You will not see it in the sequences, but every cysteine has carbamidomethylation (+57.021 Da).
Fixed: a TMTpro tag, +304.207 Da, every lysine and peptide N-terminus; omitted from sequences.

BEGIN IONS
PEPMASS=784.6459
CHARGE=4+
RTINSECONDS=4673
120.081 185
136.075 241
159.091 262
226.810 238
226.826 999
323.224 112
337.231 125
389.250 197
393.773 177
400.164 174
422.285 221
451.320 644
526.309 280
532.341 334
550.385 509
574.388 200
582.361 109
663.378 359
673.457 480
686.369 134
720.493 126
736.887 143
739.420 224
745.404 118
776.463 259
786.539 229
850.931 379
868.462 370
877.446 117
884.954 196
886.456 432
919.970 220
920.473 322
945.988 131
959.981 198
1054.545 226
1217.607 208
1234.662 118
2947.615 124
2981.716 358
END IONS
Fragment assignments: y3 at 389.250, y4 at 526.309, y6 at 739.420, y7 at 868.462, y8 at 1054.545, y9 at 1217.607, b2 at 532.341, b3 at 663.378, b4 at 776.463, b8 at 1234.662, b9++ at 686.369, b10++ at 736.887, b12++ at 850.931, b13++ at 886.456, b14++ at 959.981, b13-H2O++ at 877.446, F immonium at 120.081, Y immonium at 136.075, W immonium at 159.091
Ranked matches:
* NIMLVTEEHTNNAFYWENVHTIR	almost certain, 99%
Modified residues: only the fixed ones | Share of listed intensity explained: 45% | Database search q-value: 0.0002 | Organism: Bdellovibrio bacteriovorus

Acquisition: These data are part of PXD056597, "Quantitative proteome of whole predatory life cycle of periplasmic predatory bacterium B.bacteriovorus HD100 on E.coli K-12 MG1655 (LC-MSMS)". The sample comes from Bdellovibrio bacteriovorus HD100. Digest: trypsin. The instrument in this experiment was Orbitrap Fusion Lumos.